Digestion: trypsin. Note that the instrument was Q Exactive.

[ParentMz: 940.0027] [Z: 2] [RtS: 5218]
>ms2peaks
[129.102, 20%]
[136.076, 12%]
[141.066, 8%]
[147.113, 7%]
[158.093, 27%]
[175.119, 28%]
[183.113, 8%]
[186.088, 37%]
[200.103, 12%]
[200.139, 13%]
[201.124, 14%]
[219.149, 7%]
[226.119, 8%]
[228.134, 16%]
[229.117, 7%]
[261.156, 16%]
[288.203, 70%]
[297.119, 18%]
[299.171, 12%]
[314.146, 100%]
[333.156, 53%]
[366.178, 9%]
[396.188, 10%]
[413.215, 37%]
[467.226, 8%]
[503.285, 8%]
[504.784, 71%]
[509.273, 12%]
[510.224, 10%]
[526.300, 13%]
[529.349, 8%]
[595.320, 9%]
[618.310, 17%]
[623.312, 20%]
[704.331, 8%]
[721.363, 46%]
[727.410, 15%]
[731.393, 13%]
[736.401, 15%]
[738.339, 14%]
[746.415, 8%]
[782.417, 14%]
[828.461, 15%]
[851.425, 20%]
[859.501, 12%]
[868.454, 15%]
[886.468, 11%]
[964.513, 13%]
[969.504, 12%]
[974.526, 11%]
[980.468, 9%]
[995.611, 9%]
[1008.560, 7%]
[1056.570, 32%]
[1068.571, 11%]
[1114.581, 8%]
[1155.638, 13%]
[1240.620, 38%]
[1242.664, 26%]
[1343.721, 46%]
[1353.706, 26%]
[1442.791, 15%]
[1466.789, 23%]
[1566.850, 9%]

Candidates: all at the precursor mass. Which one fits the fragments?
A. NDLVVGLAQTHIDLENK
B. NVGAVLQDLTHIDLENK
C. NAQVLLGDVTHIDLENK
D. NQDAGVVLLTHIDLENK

Which one? C, NAQVLLGDVTHIDLENK.

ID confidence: 0.99
Peak assignments: y1-H2O (129.102), y1 (147.113), a2 (158.093), b2 (186.088), y2 (261.156), b3-NH3 (297.119), internal-AQV (299.171), b3 (314.146), internal-HID (366.178), b4-NH3 (396.188), b4 (413.215), internal-THID (467.226), y4 (503.285), b5-NH3 (509.273), b5 (526.300), y5 (618.310), y6 (731.393), b14-H2O++ (736.401), y7-NH3 (851.425), y7 (868.454), y8 (969.504), y9 (1068.571), y11 (1240.620), y12 (1353.706), y13 (1466.789)